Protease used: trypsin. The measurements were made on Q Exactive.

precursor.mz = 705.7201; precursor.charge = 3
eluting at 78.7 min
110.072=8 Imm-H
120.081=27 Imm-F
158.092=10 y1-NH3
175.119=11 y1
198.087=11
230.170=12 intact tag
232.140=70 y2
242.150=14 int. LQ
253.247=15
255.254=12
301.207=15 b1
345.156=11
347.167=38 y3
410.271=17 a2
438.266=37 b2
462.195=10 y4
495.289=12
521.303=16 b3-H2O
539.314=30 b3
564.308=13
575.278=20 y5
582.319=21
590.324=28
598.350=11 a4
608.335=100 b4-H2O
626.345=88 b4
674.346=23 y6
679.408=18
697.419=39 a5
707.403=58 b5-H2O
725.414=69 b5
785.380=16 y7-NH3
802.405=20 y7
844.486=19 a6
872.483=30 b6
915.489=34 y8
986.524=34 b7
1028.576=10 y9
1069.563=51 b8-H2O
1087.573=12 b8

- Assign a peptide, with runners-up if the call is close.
  [TMT6plex]-AHTSVFNTLLQVLDDGR
ID confidence: high

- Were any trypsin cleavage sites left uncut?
  There are none.